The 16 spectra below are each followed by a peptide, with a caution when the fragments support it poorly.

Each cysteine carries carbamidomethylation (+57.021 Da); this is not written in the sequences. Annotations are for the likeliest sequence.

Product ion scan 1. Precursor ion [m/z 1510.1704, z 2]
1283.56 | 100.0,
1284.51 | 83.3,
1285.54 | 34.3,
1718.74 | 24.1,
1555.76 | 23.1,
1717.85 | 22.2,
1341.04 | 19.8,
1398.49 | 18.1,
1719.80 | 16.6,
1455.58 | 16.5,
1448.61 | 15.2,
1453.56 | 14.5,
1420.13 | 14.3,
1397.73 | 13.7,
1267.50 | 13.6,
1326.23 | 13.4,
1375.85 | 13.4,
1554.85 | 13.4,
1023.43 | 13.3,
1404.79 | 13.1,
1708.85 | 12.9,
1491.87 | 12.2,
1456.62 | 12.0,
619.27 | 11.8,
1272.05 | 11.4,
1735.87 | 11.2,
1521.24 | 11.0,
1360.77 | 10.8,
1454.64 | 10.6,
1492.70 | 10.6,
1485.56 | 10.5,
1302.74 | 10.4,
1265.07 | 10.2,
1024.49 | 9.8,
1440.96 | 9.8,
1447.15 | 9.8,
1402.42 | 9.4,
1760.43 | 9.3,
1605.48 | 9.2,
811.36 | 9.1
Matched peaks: 1023.43 [y9] | 1283.56 [y11] | 1453.56 [y13] | 1554.85 [y14] | 1717.85 [y15] | 1341.04 [y23^2+] | 1397.73 [y24^2+] | 1302.74 [b11] | 811.36 [b7-H2O] | 1448.61 [b12-NH3] | 1024.49 [y9 isotope] | 1284.51 [y11 isotope] | 1454.64 [y13 isotope]
Peptide call: QPLPYDDQ(deam)TGWYTGLPYAMAACDTQR
ID confidence: 70%
Competing matches: QPLPYDDQTGWYTGLPYAMAACDTQ(deam)R, 15%
Precursor neutral mass: 3018.326 Da

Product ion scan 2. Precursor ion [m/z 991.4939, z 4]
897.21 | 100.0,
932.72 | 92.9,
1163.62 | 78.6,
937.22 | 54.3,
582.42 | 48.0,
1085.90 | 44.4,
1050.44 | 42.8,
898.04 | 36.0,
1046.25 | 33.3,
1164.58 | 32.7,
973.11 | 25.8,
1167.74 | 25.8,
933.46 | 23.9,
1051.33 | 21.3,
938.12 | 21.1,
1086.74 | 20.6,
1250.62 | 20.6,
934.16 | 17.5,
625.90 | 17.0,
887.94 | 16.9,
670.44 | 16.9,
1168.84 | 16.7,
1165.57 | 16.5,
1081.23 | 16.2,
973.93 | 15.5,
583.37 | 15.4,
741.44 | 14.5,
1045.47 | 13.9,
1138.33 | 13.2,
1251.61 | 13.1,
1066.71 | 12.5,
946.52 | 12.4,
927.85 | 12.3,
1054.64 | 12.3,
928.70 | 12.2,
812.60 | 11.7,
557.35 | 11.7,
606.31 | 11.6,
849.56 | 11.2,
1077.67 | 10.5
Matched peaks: 606.31 [y5] | 849.56 [y7] | 1066.71 [y9] | 1163.62 [y10] | 582.42 [y10^2+] | 1250.62 [y11] | 625.90 [y11^2+] | 897.21 [y17^2+] | 932.72 [y18^2+] | 1045.47 [y20^2+] | 1081.23 [y21^2+] | 1138.33 [y22^2+] | 557.35 [b6] | 670.44 [b7] | 741.44 [b8] | 812.60 [b9] | 1054.64 [b11] | 1167.74 [b12] | 937.22 [b19^2+] | 1050.44 [b21^2+] | 1085.90 [b22^2+] | 1164.58 [y10 isotope] | 1168.84 [b12 isotope] | 1251.61 [y11 isotope]
Peptide call: SGSLLVLAANQIGGQDYNALLAPFLGGASPGCGWESQSR via the M+1 peak
ID confidence: 85%
Competing matches: n/a
Formula: C173H269N49O56S
Matched intensity: 70%
Cleavages seen: 16 of 38
Precursor neutral mass: 3961.946 Da (M+1 peak)
Order not shown by the fragments: S1-V6, N10-Q11, G13-Y17, P23-A28, G31-C32, G33-W34, E35-R39

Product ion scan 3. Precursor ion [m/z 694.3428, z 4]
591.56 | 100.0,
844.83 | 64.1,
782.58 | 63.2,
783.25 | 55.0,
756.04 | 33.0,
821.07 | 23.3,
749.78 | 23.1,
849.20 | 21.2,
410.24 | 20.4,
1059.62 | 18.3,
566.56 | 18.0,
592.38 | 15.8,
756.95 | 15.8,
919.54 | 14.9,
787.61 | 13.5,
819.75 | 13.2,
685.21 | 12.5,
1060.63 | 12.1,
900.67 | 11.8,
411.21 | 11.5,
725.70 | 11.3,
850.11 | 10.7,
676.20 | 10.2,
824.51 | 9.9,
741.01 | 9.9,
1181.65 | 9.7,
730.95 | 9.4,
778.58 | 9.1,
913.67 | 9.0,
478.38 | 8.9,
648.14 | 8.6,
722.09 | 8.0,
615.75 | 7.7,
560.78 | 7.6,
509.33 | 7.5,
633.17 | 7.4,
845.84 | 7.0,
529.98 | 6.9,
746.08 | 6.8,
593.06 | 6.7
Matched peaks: 824.51 [y7] | 478.38 [y8^2+] | 1181.65 [y10] | 591.56 [y10^2+] | 648.14 [y11^2+] | 756.04 [y13^2+] | 849.20 [y14^2+] | 566.56 [y14^3+] | 913.67 [y15^2+] | 1059.62 [y17^2+] | 782.58 [y19^3+] | 821.07 [y20^3+] | 509.33 [b5-H2O] | 730.95 [b12-H2O^2+] | 787.61 [b13-H2O^2+] | 900.67 [b15-H2O^2+] | 919.54 [a8] | 844.83 [b14^2+ or y21^3+]
Peptide call: QLADVKYEEWESIPEMGDYTLKK via the M+2 peak
ID confidence: 99%
Competing matches: n/a
Formula: C125H190N28O41S
Matched intensity: 61%
Cleavages seen: 10 of 22
Precursor neutral mass: 2773.342 Da (M+2 peak)
Order not shown by the fragments: Q1-A3, V5-K6, Y7-E8, E11-S12, P14-E15, G17-K23

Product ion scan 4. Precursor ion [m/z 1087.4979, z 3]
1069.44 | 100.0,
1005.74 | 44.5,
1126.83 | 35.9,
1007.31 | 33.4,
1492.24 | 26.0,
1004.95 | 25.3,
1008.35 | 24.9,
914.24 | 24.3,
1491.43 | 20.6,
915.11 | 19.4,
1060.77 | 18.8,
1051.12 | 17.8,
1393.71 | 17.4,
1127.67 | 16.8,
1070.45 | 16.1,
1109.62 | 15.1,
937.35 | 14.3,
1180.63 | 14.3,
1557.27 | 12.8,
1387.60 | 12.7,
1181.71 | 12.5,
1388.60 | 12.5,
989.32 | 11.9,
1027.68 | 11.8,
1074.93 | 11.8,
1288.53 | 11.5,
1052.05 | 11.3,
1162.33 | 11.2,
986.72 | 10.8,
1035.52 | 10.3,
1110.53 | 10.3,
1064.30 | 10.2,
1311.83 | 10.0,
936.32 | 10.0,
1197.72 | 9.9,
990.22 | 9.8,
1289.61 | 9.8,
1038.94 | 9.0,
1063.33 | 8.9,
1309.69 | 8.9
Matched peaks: 1109.62 [y9] | 1180.63 [y10] | 1309.69 [y11] | 1126.83 [y21^2+] | 1162.33 [y22^2+] | 936.32 [b9] | 1007.31 [b10] | 1288.53 [b13] | 1387.60 [b14] | 1311.83 [b26^2+] | 989.32 [b10-H2O] | 1197.72 [y23^2+ or b24^2+] | 1008.35 [b10 isotope] | 1110.53 [y9 isotope] | 1181.71 [y10 isotope] | 1289.61 [b13 isotope] | 1388.60 [b14 isotope]
Peptide call: TGDDMETDAAPALVADTSTSEADEDLYTILK via the M+2 peak
ID confidence: 90%
Competing matches: n/a
Formula: C136H216N32O58S
Matched intensity: 35%
Cleavages seen: 8 of 30
Precursor neutral mass: 3259.472 Da (M+2 peak)
Order not shown by the fragments: T1-A9, P11-L13, A15-S20, D23-L26, Y27-K31

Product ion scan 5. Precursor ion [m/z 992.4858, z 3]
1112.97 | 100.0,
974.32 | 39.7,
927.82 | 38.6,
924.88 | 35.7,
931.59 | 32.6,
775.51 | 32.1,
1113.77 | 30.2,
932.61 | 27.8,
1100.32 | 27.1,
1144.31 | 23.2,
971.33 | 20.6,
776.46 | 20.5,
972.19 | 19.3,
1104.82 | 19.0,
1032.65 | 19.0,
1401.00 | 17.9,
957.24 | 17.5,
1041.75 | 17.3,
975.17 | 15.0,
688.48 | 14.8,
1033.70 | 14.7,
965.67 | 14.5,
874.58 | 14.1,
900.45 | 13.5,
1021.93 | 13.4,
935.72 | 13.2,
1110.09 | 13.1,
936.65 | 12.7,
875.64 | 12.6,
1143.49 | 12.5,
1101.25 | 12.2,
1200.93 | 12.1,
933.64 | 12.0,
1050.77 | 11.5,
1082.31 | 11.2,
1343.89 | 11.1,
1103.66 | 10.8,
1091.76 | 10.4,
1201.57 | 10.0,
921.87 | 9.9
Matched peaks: 688.48 [y6] | 775.51 [y7] | 874.58 [y8] | 931.59 [y9] | 1032.65 [y10] | 1103.66 [y11] | 927.82 [y18^2+] | 935.72 [b16^2+] | 971.33 [b17^2+] | 1021.93 [b18^2+] | 1143.49 [b21^2+] | 1200.93 [b22^2+] | 776.46 [y7 isotope] | 1033.70 [y10 isotope]
Peptide call: ILLM(ox)DDLCKGDDVFFAATGVSDGDLLR via the M+3 peak
ID confidence: 90%
Competing matches: n/a
Formula: C129H206N32O44S2
Matched intensity: 33%
Cleavages seen: 8 of 26
Precursor neutral mass: 2974.436 Da (M+3 peak)
Order not shown by the fragments: I1-K9, G10-A16, G23-R27

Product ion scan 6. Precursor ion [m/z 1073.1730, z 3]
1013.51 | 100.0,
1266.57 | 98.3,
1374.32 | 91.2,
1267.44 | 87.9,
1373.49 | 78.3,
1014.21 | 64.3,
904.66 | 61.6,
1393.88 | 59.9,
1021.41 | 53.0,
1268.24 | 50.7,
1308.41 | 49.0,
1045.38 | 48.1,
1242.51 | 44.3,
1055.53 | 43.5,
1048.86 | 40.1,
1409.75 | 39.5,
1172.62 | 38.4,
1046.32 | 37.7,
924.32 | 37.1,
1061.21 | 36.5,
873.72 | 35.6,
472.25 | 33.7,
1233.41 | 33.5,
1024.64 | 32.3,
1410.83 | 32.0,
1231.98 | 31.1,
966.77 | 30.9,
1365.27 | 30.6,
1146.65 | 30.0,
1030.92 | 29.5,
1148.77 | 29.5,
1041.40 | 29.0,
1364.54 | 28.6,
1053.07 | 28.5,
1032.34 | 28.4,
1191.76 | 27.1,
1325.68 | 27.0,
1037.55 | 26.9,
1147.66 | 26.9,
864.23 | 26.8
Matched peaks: 472.25 [y4] | 1409.75 [y12] | 1045.38 [y18^2+] | 1231.98 [y23^2+] | 1013.51 [b11] | 904.66 [b18^2+] | 1021.41 [b20^2+] | 1191.76 [b23^2+] | 1242.51 [b24^2+] | 1373.49 [b26^2+] | 1364.54 [b26-H2O^2+ or b26-NH3^2+] | 1410.83 [y12 isotope]
Peptide call: GVFQHDAGSGGDKQHASQPHLNLTMMPNNK via the M+1 peak
ID confidence: 40%
Competing matches: GVFQHDAGSGGDKQHASQPHLN(deam)LTMMPNNK, 30%; GVFQHDAGSGGDKQ(deam)HASQPHLNLTMMPNNK, 5%
Precursor neutral mass: 3216.497 Da (M+1 peak)

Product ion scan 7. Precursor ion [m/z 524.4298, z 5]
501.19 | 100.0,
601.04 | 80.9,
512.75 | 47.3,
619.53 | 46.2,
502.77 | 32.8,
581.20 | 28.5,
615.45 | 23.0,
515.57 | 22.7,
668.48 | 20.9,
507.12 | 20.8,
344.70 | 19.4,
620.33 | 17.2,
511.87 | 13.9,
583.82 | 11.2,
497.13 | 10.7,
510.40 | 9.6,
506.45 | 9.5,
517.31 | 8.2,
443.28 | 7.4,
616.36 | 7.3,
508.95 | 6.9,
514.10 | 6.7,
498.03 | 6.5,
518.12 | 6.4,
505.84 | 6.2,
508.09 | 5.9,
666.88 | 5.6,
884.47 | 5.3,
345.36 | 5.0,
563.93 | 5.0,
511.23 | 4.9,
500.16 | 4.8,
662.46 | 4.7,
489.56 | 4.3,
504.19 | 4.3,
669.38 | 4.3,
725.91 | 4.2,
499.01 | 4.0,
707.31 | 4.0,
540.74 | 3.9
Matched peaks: 581.20 [y18^3+] | 619.53 [y19^3+] | 668.48 [y20^3+] | 443.28 [b5] | 500.16 [b6] | 615.45 [b7] | 601.04 [b12^2+] | 616.36 [b7 isotope]
Peptide call: RASGAGDFDGEHPAEAAGGHDGADHGR via the M+1 peak
ID confidence: 35%
Competing matches: n/a
Precursor neutral mass: 2617.113 Da (M+1 peak)

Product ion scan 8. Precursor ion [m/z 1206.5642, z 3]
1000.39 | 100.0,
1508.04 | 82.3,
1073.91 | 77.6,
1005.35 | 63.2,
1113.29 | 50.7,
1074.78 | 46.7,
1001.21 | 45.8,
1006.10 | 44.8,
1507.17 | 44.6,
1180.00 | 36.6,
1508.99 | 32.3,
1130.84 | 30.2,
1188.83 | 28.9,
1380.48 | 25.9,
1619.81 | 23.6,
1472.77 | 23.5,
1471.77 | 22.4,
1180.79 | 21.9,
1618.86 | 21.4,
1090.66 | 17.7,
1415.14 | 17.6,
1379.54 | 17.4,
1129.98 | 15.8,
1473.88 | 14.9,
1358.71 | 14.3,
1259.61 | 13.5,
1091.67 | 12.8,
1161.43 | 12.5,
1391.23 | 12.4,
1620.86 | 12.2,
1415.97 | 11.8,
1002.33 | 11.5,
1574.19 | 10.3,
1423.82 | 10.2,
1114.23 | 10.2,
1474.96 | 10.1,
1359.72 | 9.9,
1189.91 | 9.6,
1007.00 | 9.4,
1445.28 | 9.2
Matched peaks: 1090.66 [y10] | 1000.39 [y19^2+] | 1073.91 [y20^2+] | 1180.00 [y22^2+] | 1379.54 [y27^2+] | 1415.14 [y28^2+] | 1259.61 [b13] | 1358.71 [b14] | 1471.77 [b15] | 1618.86 [b16] | 1091.67 [y10 isotope] | 1359.72 [b14 isotope] | 1472.77 [b15 isotope] | 1619.81 [b16 isotope]
Peptide call: VDCDAEVAGDGGLVIM(ox)PGPVDESLNPFAGCLGNVR via the M+1 peak
ID confidence: 35%
Competing matches: VDCDAEVAGDGGLVIM(ox)PGPVDESLN(deam)PFAGCLGNVR, 15%; VDCDAEVAGDGGLVIM(ox)PGPVDESLNPFAGCLGN(deam)VR, 10%
Deamidation and a 13C precursor both add about 1 Da.
Precursor neutral mass: 3616.671 Da (M+1 peak)

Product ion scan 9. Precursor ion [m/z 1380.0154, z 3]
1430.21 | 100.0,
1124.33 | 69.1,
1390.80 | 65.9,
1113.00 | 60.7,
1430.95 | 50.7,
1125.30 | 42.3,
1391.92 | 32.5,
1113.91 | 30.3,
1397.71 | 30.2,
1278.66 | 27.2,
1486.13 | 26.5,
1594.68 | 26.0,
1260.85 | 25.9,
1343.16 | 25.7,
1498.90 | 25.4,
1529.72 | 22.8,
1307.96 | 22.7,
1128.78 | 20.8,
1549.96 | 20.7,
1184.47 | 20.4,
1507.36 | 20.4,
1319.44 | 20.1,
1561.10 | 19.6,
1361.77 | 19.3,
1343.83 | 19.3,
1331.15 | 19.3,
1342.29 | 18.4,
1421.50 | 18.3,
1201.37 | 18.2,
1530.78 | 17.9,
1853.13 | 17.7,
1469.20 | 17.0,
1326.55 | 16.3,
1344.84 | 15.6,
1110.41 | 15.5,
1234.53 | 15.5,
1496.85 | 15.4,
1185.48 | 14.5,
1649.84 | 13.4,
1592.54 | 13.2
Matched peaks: 1234.53 [y22^2+] | 1430.21 [y25^2+] | 1529.72 [y27^2+] | 1594.68 [y28^2+] | 1853.13 [y34^2+] | 1278.66 [b13]
Peptide call: YPTAGSSSAQEAQPFFVNSPLGIYLIHN(deam)GNLTNTEELR via the M+1 peak
ID confidence: 30%
Competing matches: YPTAGSSSAQEAQPFFVN(deam)SPLGIYLIHNGNLTNTEELR via the M+1 peak, 15%; YPTAGSSSAQEAQPFFVNSPLGIYLIHNGN(deam)LTNTEELR via the M+1 peak, 5%; YPTAGSSSAQEAQPFFVNSPLGIYLIHNGNLTN(deam)TEELR via the M+1 peak, 5%
Precursor neutral mass: 4137.024 Da (M+1 peak)

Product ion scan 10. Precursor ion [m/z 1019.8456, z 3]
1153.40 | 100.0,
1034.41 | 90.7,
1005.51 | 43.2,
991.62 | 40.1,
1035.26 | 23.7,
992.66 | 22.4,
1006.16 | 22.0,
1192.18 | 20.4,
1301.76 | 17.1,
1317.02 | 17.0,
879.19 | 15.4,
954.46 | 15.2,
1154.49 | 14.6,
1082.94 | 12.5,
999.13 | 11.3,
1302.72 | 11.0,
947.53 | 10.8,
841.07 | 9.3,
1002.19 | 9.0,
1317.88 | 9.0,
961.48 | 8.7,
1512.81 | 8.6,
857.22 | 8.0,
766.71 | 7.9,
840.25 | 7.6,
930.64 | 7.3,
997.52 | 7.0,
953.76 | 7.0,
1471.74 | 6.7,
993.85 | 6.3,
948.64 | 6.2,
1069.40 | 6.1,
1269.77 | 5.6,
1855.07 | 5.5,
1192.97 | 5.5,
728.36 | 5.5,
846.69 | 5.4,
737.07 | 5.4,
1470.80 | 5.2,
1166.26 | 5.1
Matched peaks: 857.22 [y7] | 1005.51 [y18^2+] | 1034.41 [y19^2+] | 1317.02 [y25^2+] | 991.62 [b10] | 1471.74 [b15] | 1470.80 [y13-NH3] | 1192.18 [b24-H2O^2+] | 879.19 [y16^2+ or b18^2+] | 1082.94 [y20-H2O^2+ or y20-NH3^2+] | 1301.76 [y11 or b13] | 992.66 [b10 isotope]
Peptide call: TPARPQPAGN(deam)GRPAVVGEPFAEEAFAYTR
ID confidence: 70%
Competing matches: n/a
Precursor neutral mass: 3056.515 Da

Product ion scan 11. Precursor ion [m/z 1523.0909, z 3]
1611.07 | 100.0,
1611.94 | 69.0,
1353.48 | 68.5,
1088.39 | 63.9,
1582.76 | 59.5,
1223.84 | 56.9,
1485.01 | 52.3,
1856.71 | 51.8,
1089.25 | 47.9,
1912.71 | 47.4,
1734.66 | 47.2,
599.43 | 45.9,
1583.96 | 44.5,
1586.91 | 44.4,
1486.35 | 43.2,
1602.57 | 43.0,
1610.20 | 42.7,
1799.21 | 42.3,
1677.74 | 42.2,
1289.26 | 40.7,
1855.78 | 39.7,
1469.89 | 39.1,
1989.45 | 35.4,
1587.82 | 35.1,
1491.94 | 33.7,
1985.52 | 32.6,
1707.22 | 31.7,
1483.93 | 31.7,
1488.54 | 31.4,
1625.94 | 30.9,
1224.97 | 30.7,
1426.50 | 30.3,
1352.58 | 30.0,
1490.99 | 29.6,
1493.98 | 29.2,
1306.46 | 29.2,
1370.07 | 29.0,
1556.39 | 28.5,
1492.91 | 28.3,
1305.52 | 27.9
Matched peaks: 599.43 [y5] | 1223.84 [y11] | 1352.58 [y12] | 1305.52 [y23^2+] | 1370.07 [y24^2+] | 1426.50 [y25^2+] | 1490.99 [y26^2+] | 1734.66 [y30^2+] | 1799.21 [y31^2+] | 1855.78 [y32^2+] | 1586.91 [b14] | 1224.97 [y11 isotope] | 1587.82 [b14 isotope]
Peptide call: LQSVANMLLEDDEQELEGQAELWEEVKSEPTVIVDPVDLR via the M+1 peak
ID confidence: 50%
Competing matches: LQSVANMLLEDDEQELEGQ(deam)AELWEEVKSEPTVIVDPVDLR, 25%; LQSVANMLLEDDEQ(deam)ELEGQAELWEEVKSEPTVIVDPVDLR, 10%
Deamidation and a 13C precursor both add about 1 Da.
Precursor neutral mass: 4566.251 Da (M+1 peak)

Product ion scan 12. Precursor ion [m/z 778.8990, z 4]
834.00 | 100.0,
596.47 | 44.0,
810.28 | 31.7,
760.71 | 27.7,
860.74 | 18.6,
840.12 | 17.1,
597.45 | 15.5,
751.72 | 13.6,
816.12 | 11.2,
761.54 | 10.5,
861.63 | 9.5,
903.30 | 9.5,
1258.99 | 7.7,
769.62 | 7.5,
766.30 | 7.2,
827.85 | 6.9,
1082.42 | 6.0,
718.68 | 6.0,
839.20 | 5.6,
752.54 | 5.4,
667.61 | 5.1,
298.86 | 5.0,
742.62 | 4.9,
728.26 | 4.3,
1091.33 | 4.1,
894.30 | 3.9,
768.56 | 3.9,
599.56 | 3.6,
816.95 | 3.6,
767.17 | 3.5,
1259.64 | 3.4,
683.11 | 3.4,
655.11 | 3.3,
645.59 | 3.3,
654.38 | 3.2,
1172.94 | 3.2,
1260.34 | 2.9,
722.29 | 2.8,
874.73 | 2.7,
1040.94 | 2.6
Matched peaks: 596.47 [y6] | 298.86 [y6^2+] | 768.56 [y8] | 839.20 [y15^2+] | 874.73 [y16^2+] | 903.30 [y17^2+] | 655.11 [b13^2+] | 1040.94 [b20^2+] | 840.12 [b24^3+] | 810.28 [b23-H2O^3+] | 834.00 [b24-H2O^3+] | 597.45 [y6 isotope]
Peptide call: GAN(deam)GRPPVIGDSWGALPDRYTYTAPPGLGR
ID confidence: 45%
Competing matches: GANGRPPVIGDSWGALPDRYTYTAPPGLGR via the M+1 peak, 40%
Deamidation and a 13C precursor both add about 1 Da.
Precursor neutral mass: 3111.567 Da

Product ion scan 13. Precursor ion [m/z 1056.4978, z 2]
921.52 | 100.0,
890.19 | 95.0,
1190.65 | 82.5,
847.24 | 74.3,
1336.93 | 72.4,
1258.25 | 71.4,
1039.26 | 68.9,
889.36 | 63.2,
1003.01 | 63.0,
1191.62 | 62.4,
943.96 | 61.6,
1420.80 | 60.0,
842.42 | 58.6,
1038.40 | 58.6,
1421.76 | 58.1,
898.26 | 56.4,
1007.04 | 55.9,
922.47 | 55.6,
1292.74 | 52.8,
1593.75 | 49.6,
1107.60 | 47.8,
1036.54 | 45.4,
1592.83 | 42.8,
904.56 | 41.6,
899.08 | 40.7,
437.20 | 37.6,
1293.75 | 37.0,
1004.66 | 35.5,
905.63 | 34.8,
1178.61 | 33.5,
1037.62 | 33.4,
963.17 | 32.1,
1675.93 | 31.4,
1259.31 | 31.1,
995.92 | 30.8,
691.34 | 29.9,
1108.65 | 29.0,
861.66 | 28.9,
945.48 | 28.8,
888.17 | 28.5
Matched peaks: 437.20 [y3] | 921.52 [y8] | 1036.54 [y9] | 1107.60 [y10] | 1178.61 [y11] | 1292.74 [y12] | 1420.80 [y13] | 1592.83 [y15] | 963.17 [y18^2+] | 691.34 [b6] | 1004.66 [b9] | 1190.65 [b11] | 922.47 [y8 isotope] | 1037.62 [y9 isotope] | 1108.65 [y10 isotope] | 1191.62 [b11 isotope] | 1293.75 [y12 isotope] | 1421.76 [y13 isotope] | 1593.75 [y15 isotope]
Peptide call: WFGKGDKNAADQAAVDMMR via the M+1 peak
ID confidence: 99%
Competing matches: n/a
Formula: C90H139N27O28S2
Matched intensity: 46%
Cleavages seen: 9 of 18
Precursor neutral mass: 2110.981 Da (M+1 peak)
Order not shown by the fragments: F2-K4, G5-D6, Q12-D16, M17-R19

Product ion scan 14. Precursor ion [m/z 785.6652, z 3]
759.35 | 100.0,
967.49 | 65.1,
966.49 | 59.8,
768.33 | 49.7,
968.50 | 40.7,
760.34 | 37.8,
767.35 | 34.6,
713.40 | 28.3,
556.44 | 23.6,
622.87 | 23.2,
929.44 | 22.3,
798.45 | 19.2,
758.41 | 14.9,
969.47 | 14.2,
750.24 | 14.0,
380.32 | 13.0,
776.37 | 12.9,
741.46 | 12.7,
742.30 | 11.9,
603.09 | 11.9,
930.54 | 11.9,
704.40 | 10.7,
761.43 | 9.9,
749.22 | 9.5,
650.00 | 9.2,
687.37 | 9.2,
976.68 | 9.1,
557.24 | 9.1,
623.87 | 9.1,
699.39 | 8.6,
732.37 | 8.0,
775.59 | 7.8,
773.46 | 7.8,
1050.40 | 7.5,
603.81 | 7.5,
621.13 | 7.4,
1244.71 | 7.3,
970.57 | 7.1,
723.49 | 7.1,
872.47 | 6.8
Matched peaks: 759.35 [y6] | 380.32 [y6^2+] | 872.47 [y7] | 929.44 [y8] | 1050.40 [b9] | 713.40 [b13^2+] | 798.45 [b15^2+] | 976.68 [b18^2+] | 704.40 [b13-H2O^2+] | 967.49 [b18-H2O^2+] | 760.34 [y6 isotope] | 930.54 [y8 isotope]
Peptide call: GYCHDTCGVCSGAGLPCVDLR via the M+1 peak
ID confidence: 90%
Competing matches: n/a
Formula: C94H148N30O33S4
Matched intensity: 43%
Cleavages seen: 5 of 20
Precursor neutral mass: 2353.974 Da (M+1 peak)
Order not shown by the fragments: G1-V9, C10-A13, P16-V18, D19-R21

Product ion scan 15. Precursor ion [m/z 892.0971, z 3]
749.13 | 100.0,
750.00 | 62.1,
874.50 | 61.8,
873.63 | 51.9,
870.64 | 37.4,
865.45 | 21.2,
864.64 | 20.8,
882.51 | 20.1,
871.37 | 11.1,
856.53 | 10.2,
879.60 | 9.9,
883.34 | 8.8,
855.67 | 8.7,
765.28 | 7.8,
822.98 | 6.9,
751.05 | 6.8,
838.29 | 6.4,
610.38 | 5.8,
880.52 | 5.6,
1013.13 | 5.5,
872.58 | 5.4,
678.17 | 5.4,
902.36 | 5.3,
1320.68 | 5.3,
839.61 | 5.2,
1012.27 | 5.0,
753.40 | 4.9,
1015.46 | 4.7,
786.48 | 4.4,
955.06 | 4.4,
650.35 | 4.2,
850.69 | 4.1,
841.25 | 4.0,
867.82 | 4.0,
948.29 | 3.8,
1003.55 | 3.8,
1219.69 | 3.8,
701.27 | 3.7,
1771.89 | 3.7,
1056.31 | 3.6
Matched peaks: 650.35 [y6] | 765.28 [y7] | 902.36 [y8] | 1015.46 [y9] | 678.17 [y12^2+] | 753.40 [b7] | 1003.55 [b9] | 1771.89 [b17] | 955.06 [b18^2+]
Peptide call: RSFSGFASYATSGPELLHDSLAM(ox)GR via the M+1 peak
ID confidence: 90%
Competing matches: n/a
Formula: C116H177N33O38S
Matched intensity: 8%
Cleavages seen: 7 of 24
Precursor neutral mass: 2673.269 Da (M+1 peak)
Order not shown by the fragments: R1-A7, S8-Y9, A10-G13, P14-L16, S20-R25

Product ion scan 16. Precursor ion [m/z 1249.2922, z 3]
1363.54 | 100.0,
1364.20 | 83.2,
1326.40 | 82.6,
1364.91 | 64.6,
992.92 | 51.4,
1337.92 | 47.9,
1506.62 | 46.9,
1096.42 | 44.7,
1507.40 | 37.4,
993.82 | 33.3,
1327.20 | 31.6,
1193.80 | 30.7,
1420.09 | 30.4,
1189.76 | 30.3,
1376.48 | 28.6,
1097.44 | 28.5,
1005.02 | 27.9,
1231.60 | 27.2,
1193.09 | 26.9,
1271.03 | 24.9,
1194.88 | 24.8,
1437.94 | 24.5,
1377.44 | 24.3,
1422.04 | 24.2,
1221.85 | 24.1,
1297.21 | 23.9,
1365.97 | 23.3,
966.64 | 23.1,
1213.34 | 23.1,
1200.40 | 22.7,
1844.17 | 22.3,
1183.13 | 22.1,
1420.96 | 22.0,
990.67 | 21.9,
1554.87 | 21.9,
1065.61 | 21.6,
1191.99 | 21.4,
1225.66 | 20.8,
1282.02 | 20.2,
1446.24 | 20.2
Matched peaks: 966.64 [y9] | 1065.61 [y10] | 1193.80 [y12] | 1446.24 [b28^2+] | 1200.40 [b35^3+] | 1437.94 [b13-H2O or b28-NH3^2+] | 1194.88 [y12 isotope]
Peptide call: DEVTQVVKDKIEAAFGSSFNTNGLGAVLTCGVTGMK via the M+2 peak
ID confidence: 45%
Competing matches: DEVTQVVKDKIEAAFGSSFNTN(deam)GLGAVLTCGVTGMK via the M+1 peak, 10%
Deamidation and a 13C precursor both add about 1 Da.
Precursor neutral mass: 3744.855 Da (M+2 peak)

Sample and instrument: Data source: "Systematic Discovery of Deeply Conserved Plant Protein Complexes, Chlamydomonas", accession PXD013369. The analysed material came from Chlamydomonas reinhardtii. Peptides were produced with trypsin as the protease. Fragment m/z values are accurate only to about 0.5.